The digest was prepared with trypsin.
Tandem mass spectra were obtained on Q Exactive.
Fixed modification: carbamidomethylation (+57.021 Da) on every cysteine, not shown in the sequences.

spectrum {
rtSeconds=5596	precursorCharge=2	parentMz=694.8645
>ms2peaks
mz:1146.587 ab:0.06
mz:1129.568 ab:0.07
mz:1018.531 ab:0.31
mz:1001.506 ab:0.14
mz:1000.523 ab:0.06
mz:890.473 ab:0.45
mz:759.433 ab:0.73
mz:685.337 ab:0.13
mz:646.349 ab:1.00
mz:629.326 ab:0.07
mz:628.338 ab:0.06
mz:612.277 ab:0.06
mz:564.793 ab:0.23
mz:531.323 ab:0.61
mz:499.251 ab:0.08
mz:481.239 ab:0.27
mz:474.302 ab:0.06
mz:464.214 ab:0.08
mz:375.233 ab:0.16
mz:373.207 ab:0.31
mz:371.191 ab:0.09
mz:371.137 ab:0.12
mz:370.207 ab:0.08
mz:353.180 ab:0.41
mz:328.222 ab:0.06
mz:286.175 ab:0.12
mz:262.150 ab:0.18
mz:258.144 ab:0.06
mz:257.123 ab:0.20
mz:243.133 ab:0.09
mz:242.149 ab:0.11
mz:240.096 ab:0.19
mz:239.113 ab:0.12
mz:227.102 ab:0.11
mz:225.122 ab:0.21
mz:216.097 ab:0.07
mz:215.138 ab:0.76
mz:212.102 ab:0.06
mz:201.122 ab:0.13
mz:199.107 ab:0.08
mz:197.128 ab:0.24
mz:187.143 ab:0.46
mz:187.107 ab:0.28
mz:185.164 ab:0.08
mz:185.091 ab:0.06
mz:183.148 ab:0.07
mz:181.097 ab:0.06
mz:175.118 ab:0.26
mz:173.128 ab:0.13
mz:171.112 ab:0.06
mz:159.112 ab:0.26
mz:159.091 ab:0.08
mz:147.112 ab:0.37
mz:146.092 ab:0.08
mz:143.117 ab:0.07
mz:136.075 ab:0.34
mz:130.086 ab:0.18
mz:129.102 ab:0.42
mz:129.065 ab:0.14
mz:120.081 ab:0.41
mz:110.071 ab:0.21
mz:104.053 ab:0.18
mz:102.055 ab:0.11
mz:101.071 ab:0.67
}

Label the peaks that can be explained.
175.118 y1 +R; 262.150 y2 +S; 375.233 y3 +L; 474.302 y4 +V; 531.323 y5 +G; 646.349 y6 +N(deam); 759.433 y7 +L; 890.473 y8 +M; 1018.531 y9 +Q; 1146.587 y10 +Q; 243.133 b2 +EL; 371.191 b3 +Q; 499.251 b4 +Q; 628.338 y6-H2O; 629.326 y6-NH3; 1000.523 y9-H2O; 1001.506 y9-NH3; 1129.568 y10-NH3; 564.793 y10-H2O^2+; 225.122 b2-H2O; 353.180 b3-H2O; 481.239 b4-H2O; 612.277 b5-H2O; 102.055 a1; 215.138 a2; 173.128 internal-LS-CO; 201.122 internal-LS; 242.149 internal-LQ; 257.123 internal-QQ; 370.207 internal-LQQ; 101.071 immonium Q; 104.053 immonium M

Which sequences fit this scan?
ELQQMLN(deam)GVLSR [99%]

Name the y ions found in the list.
y1, y2, y3, y4, y5, y6, y7, y8, y9 and y10.

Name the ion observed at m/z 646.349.
Peak m/z 646.349 -> y6: the last 6 residues (NGVLSR), charge 1+.

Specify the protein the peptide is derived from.
Calpain 9 (CAPN9, A0A671TLG5), residues 536 to 547.

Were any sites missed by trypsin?
None present.